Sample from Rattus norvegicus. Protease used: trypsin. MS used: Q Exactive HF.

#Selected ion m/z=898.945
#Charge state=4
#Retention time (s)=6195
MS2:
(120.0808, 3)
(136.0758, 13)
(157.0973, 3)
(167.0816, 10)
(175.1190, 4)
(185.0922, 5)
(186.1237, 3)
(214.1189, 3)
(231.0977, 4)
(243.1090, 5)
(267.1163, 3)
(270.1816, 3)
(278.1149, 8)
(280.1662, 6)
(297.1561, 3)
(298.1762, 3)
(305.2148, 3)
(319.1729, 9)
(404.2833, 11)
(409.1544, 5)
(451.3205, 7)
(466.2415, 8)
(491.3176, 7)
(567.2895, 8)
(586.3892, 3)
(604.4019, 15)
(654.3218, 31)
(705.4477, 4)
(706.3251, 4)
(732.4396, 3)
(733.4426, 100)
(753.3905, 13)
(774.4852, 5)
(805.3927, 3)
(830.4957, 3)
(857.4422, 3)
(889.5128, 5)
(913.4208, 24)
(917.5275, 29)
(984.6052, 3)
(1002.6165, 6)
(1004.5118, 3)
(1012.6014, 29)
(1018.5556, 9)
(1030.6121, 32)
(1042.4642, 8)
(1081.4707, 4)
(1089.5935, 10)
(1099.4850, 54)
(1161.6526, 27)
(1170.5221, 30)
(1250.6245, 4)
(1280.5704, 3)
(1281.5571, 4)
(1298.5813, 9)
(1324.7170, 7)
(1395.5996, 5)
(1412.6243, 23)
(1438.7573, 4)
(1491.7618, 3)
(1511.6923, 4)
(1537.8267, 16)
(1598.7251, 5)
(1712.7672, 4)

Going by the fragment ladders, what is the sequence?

Precursor: m/z 898.945; charge: 4+; neutral mass: 3591.751 Da.

Here is the y series, read from the C-terminus and starting from water plus a proton (19.018):
y1 175.1190: +156.1012 = R
y3 319.1729: +144.0539 = a gap, perhaps G + S
y4 466.2415: +147.0686 = F
y5 567.2895: +101.0480 = T
y6 654.3218: +87.0323 = S
y7 753.3905: +99.0687 = V
y8 913.4208: +160.0303 = C(+57.02)
y9 1042.4642: +129.0434 = E
y10 1099.4850: +57.0208 = G
y11 1170.5221: +71.0371 = A
y12 1298.5813: +128.0592 = Q
y13 1412.6243: +114.0430 = N
y14 1511.6923: +99.0680 = V
y15 1598.7251: +87.0328 = S
y16 1712.7672: +114.0421 = N
From the last y ion to the intact peptide (MH+): 1879.99 = a gap, left open

Here is the b series, read from the N-terminus and starting from a proton (1.007):
b1 404.2833: +403.2760 = V with the terminal +304.21
b2 491.3176: +87.0343 = S
b3 604.4019: +113.0843 = L/I
b4 733.4426: +129.0407 = E
b5 830.4957: +97.0531 = P
b6 917.5275: +87.0318 = S
b7 1030.6121: +113.0846 = L/I
b8 1161.6526: +131.0405 = M
b9 1324.7170: +163.0644 = Y
b10 1438.7573: +114.0403 = N
b11 1537.8267: +99.0694 = V

Joining the ladders at b 1537.8267 and y 1712.7672: 343.17 = a gap, left open

That gives [TMTpro]-VSLEPSLMYNV<gap 343.17>NSVNQAGEC[Carbamidomethyl]VSTF<gap 144.0539>R; these steps do not settle the rest. Leu and Ile weigh the same, so both are written L.

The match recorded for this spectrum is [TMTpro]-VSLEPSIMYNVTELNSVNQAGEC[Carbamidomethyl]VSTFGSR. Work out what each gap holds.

343.17: TEL, 343.174 by calculation
144.0539: GS, 144.053 by calculation
Total: 3591.751 Da calculated, 3591.751 Da from the precursor.

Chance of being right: 99%
Matched peaks:
- 120.0808: imm. F
- 136.0758: imm. Y
- 157.0973: internal-PS-28
- 167.0816: internal-PS-18
- 175.1190: y1
- 185.0922: internal-PS
- 186.1237: internal-NV-28
- 214.1189: internal-NV
- 231.0977: internal-TE
- 243.1090: internal-NQ
- 278.1149: internal-YN
- 280.1662: internal-PSI-18
- 298.1762: internal-PSI
- 305.2148: cleaved tag
- 319.1729: y3
- 404.2833: b1
- 409.1544: internal-MYN
- 466.2415: y4
- 491.3176: b2
- 567.2895: y5
- 586.3892: b3-18
- 604.4019: b3
- 654.3218: y6
- 705.4477: a4
- 706.3251: internal-PSIMYN
- 733.4426: b4
- 753.3905: y7
- 830.4957: b5
- 913.4208: y8
- 917.5275: b6
- 1002.6165: a7
- 1012.6014: b7-18
- 1030.6121: b7
- 1042.4642: y9
- 1081.4707: y10-18
- 1099.4850: y10
- 1161.6526: b8
- 1170.5221: y11
- 1280.5704: y12-18
- 1281.5571: y12-17
- 1298.5813: y12
- 1324.7170: b9
- 1395.5996: y13-17
- 1412.6243: y13
- 1438.7573: b10
- 1511.6923: y14
- 1537.8267: b11
- 1598.7251: y15
- 1712.7672: y16
Further peaks fit a co-eluting peptide: [TMTpro]-WLGLDEAC[Carbamidomethyl]QLAQFEEM[Oxidation]K[TMTpro] (3+), giving y1 451.3205, b4 774.4852, b5 889.5128, b6 1018.5556, b7 1089.5935